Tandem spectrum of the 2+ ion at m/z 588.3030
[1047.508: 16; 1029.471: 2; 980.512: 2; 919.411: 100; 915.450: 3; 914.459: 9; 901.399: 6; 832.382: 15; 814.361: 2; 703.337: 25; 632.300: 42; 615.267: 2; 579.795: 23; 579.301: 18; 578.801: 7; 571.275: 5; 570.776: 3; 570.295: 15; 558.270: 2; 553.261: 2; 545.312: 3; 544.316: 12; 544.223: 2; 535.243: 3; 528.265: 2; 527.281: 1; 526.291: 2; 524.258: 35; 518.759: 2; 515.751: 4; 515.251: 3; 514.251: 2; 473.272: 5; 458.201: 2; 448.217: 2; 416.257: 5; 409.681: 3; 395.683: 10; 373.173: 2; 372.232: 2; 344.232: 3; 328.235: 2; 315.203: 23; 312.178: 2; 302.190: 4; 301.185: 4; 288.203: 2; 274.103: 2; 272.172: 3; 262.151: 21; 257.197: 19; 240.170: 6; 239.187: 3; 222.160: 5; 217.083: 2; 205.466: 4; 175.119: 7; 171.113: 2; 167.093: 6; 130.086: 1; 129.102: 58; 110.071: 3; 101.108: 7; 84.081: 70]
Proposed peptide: KKSEAPSGESR (almost certain, 99%)
Mods: none; Formula: C47H82N16O19; Explained intensity: 68%; Cleavages seen: 9 of 10; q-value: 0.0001; Order not shown by the fragments: G8-E9
Assignments: K-17 immonium = 84.081 | a1 = 101.108 | y1 = 175.119 | int SE = 217.083 | b2-18 = 239.187 | b2-17 = 240.170 | b2 = 257.197 | y2 = 262.151 | int SGE = 274.103 | b6-18^2 = 312.178 | b3 = 344.232 | y4 = 448.217 | b4 = 473.272 | y10-18^2 = 515.251 | y10-18^2 isotope = 515.751 | y10^2 = 524.258 | b5-17 = 527.281 | y5 = 535.243 | parent-18^2 = 579.301 | parent-17^2 = 579.795 | y6 = 632.300 | y7 = 703.337 | y8 = 832.382 | y9-18 = 901.399 | b9 = 914.459 | y9 = 919.411 | y10 = 1047.508

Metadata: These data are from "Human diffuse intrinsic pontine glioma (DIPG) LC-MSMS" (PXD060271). This one is from Homo sapiens. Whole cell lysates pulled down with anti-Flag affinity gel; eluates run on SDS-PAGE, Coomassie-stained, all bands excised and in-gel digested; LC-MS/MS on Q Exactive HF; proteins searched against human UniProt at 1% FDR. Proteins were subjected to digestion with trypsin. Fragmentation by HCD; spectra measured on Q Exactive HF.